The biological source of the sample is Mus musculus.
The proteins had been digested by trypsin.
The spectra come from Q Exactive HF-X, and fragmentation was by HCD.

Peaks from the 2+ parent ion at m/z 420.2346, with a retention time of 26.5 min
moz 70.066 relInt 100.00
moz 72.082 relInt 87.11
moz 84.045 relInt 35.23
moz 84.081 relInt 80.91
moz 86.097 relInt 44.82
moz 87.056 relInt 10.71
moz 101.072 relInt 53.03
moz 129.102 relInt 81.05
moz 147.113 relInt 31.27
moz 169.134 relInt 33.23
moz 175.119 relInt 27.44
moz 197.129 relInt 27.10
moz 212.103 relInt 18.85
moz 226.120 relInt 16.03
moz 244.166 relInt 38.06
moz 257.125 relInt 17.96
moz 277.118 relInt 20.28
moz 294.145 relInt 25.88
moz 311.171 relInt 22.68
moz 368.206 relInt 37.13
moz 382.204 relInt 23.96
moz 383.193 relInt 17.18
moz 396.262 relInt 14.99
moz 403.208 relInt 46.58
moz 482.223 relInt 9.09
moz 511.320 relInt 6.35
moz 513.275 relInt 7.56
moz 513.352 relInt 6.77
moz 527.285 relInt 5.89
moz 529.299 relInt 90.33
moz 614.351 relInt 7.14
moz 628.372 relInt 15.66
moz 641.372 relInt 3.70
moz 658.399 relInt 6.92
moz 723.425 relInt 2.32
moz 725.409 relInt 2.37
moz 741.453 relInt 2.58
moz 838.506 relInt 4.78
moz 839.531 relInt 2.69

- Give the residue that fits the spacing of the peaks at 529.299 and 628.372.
  Gap: 99.073 | Match: valine (V) | Residue mass: 99.068

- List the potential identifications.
  NPVPGVEK
Conf.: 95%

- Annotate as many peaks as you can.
  70.066: immonium P
72.082: immonium V
84.045: immonium E-H2O
84.081: immonium K-NH3
87.056: a1
129.102: y1-H2O
147.113: y1
212.103: b2
294.145: b3-NH3
311.171: b3
383.193: int. PGVE
529.299: y5
628.372: y6